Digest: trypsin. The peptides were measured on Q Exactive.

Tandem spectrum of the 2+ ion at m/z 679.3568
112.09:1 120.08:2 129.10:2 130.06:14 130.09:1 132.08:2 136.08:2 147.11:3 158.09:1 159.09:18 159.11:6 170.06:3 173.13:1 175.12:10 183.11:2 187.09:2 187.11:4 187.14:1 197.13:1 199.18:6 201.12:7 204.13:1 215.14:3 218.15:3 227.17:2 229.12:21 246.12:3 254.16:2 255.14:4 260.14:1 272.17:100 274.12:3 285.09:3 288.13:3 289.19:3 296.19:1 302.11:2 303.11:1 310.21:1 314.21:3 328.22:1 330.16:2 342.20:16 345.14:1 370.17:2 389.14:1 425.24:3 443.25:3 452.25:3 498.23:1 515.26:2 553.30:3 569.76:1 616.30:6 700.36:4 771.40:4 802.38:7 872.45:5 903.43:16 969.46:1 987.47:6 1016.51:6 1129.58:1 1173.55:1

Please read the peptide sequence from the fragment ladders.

From precursor m/z 679.3568 and charge 2+, the neutral mass comes to 1356.699 Da.

y series (read from the C-terminus; start 19.018, water plus a proton):
y1 175.12: +156.10 = R
y2 272.17: +97.05 = P
y4 515.26: +243.09 = a gap (could be D + Q, or E + N, or G + W, in either order)
y5 616.30: +101.04 = T
y6 802.38: +186.08 = W
y7 903.43: +101.05 = T
y8 1016.51: +113.08 = L/I
y9 1129.58: +113.07 = L/I
Spacing between the final y ion and MH+: 228.13 = a gap (could be D + L/I, or E + V, in either order)

We read the b series from the N-terminus, starting from a proton (1.007):
b2 229.12: +228.11 = a gap (could be D + L/I, or E + V, or M + P, in either order)
b3 342.20: +113.08 = L/I

Combined: <gap 228.11>LLTWT<gap 243.09>PR. These steps give only the mass of each gap. Each L may be isoleucine.

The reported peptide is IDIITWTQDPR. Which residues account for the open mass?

- ID: calculated 228.111, observed 228.11
- QD: calculated 243.086, observed 243.09
Its calculated mass is 1356.704 Da, and the precursor gives 1356.699.

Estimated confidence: secure
Labelled peaks: y2 272.17; b2 229.12; Imm-W 159.09; y7 903.43; b3 342.20; y1 175.12; y6 802.38; a2 201.12; internal II-CO 199.18; y8 1016.51; y5 616.30; y2-NH3 255.14; internal IT 215.14; a3 314.21; internal TW 288.13; internal DIIT 443.25; internal II 227.17; y2-H2O 254.16; y4 515.26; y3-NH3 370.17; internal TQD 345.14; internal IT-CO 187.14; y1-NH3 158.09; internal IIT 328.22; internal TW-CO 260.14; y4-NH3 498.23; internal IIT-H2O 310.21; Imm-R-NH3 112.09; y9 1129.58; internal IT-H2O 197.13
Probably mixed in: VSWDTAFTYAAK [z=2] - y1 147.11; b2 187.11; y2 218.15; y3 289.19; y4 452.25; y5 553.30; y6 700.36; y7 771.40; y8 872.45; y9 987.47; y10 1173.55